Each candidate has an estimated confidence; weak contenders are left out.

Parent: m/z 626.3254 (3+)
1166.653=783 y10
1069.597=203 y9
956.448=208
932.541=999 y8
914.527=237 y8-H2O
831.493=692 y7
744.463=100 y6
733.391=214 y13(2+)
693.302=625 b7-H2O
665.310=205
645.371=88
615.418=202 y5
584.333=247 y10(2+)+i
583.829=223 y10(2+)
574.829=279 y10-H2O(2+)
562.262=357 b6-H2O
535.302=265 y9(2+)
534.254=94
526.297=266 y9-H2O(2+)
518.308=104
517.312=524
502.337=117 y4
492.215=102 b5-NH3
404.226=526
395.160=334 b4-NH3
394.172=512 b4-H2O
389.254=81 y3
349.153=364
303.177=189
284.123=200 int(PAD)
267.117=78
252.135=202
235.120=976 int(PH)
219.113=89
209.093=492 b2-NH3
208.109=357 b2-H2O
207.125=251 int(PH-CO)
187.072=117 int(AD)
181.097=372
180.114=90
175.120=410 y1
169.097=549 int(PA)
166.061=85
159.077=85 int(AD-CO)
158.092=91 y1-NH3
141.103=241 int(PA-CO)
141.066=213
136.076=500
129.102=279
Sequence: QPADPAMPHTSEILLTR, 99%
Modified residues: none | Formula: C81H133N23O26S | Calculated monoisotopic mass: 1875.9513 Da | Mass error: +1.6 ppm | Intensity explained: 72% | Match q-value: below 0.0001 | Taxon: Toxoplasma gondii
Probably mixed in: SKAEAESLYQSKYEELQITAGR [z=4] - y3 303.18, y4 404.23, y5 517.31, y6 645.37

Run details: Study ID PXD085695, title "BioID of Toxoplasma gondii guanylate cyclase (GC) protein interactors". organism=Toxoplasma gondii RH. Recorded for this sample: strain: RH; material: tachyzoites (purified from human foreskin fibroblasts); treatment: biotin 160 µM; time: 18 h; medium: D10 medium on human foreskin fibroblasts; extract: streptavidin pull-down of biotinylated proteins, on-bead trypsin digest. Proteolysis was carried out with trypsin. Note that the instrument was Q Exactive.